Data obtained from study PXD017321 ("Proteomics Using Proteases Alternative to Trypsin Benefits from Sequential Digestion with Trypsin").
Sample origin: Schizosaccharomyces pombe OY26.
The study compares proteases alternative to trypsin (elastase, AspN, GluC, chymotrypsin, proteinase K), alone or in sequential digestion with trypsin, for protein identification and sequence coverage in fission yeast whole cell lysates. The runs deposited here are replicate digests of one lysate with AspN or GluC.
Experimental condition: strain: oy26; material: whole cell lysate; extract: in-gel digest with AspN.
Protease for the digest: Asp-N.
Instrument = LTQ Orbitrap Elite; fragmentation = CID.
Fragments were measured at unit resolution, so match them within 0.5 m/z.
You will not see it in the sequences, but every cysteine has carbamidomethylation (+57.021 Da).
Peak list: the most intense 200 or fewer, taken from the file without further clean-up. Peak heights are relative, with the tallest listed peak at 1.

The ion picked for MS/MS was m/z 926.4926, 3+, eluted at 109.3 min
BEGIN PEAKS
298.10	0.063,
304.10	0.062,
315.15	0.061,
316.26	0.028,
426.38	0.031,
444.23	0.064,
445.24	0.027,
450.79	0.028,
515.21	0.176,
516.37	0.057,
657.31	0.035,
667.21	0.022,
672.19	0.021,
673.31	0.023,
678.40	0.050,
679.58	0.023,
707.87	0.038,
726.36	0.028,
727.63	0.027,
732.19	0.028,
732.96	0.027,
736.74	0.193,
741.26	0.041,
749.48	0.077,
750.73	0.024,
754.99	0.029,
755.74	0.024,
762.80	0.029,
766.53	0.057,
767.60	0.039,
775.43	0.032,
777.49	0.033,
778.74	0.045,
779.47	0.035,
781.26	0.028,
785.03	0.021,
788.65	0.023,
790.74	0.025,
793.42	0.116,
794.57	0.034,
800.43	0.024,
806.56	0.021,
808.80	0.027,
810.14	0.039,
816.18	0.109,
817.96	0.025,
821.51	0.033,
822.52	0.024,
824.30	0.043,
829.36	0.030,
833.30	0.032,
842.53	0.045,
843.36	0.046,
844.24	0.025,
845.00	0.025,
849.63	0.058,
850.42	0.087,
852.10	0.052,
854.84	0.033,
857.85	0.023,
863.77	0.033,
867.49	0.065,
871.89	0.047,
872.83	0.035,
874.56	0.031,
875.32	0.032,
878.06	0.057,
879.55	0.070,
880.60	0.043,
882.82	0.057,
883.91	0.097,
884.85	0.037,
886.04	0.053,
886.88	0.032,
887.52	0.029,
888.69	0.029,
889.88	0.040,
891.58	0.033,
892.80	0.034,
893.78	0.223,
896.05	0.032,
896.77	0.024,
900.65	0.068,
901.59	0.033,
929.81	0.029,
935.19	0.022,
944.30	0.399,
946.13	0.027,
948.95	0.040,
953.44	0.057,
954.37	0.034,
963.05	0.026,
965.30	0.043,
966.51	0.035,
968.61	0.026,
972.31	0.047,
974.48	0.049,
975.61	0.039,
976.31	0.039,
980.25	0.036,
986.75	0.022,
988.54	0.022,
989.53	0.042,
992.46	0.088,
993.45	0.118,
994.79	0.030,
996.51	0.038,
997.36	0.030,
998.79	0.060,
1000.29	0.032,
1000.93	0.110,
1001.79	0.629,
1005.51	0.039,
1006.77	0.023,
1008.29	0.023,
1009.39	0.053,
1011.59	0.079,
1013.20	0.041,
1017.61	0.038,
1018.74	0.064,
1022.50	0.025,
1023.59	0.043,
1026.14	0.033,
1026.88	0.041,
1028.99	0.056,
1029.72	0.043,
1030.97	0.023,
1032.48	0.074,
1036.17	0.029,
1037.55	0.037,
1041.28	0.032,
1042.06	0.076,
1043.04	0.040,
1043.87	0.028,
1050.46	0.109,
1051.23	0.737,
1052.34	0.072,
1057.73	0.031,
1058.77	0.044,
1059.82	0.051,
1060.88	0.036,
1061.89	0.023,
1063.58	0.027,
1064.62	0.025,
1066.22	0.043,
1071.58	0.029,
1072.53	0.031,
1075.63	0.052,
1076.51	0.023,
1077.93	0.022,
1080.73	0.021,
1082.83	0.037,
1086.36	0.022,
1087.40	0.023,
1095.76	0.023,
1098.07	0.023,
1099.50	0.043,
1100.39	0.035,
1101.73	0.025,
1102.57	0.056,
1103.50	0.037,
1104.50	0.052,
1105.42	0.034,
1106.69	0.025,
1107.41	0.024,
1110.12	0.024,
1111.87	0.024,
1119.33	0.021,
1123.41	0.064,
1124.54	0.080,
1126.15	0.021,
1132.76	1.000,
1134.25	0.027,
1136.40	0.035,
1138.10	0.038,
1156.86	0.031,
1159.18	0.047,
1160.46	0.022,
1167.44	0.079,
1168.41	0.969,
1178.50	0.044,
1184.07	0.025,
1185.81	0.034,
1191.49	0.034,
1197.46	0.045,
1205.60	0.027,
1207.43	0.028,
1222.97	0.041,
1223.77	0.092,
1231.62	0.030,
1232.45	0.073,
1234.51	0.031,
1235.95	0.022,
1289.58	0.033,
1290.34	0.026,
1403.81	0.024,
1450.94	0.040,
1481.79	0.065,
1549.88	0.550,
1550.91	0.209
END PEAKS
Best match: (ac)-SWQAYVDTSLLGTGKIDRAAIVSRAG (confidence 90%)
Modified residues: acetylation on the N-terminus
Explained intensity: 9%
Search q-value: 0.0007
Source protein: Profilin (cdc3, P39825)
Position in protein: 2-27
Order not fixed by the main ion series: S1-Q3, D7-T8, S9-L10, G12-G26
Peak identities: 444.23 (b3); 515.21 (b4); 516.37 (b4 13C); 736.74 (y15^2); 793.42 (y16^2); 883.91 (y25^3 or y18-H2O^2); 992.46 (y20-H2O^2 or y20-NH3^2); 993.45 (b8); 1000.93 (y20^2); 1050.46 (y21^2)